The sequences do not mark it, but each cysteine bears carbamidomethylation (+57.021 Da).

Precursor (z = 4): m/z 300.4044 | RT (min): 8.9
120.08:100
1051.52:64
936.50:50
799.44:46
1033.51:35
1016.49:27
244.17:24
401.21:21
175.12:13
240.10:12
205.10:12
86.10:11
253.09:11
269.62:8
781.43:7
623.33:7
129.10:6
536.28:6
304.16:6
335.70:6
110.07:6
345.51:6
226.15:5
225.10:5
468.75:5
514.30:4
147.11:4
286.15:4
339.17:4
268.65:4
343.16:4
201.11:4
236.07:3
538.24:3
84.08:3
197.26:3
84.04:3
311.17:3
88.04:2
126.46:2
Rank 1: FDHERIPER, 0.99
Mods: none
Formula: C52H79N17O16
Mass error: -0.5 ppm
Share of listed intensity explained: 75%
Bonds covered: 8 of 8
Measured neutral mass: 1197.588 Da
Order not shown by the fragments: none
Fragment matches:
120.08:100 [imm. F]
1051.52:64 [y8]
936.50:50 [y7]
799.44:46 [y6]
1033.51:35 [y8-H2O]
1016.49:27 [?]
244.17:24 [?]
401.21:21 [y3]
175.12:13 [y1]
240.10:12 [?]
205.10:12 [?]
86.10:11 [imm. L/I]
253.09:11 [int DH]
269.62:8 [?]
781.43:7 [y6-H2O]
623.33:7 [?]
129.10:6 [?]
536.28:6 [?]
304.16:6 [y2]
335.70:6 [y5++]
110.07:6 [imm. H]
345.51:6 [?]
226.15:5 [?]
225.10:5 [int DH-CO]
468.75:5 [y7++]
514.30:4 [y4]
147.11:4 [?]
286.15:4 [y2-H2O]
339.17:4 [?]
268.65:4 [?]
343.16:4 [b5++]
201.11:4 [y3++]
236.07:3 [?]
538.24:3 [int DHER]
84.08:3 [?]
197.26:3 [?]
84.04:3 [imm. E-H2O]
311.17:3 [?]
88.04:2 [imm. D]
126.46:2 [?]

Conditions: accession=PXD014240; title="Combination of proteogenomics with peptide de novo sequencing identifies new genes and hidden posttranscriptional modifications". organism=Sordaria macrospora. Digest: trypsin.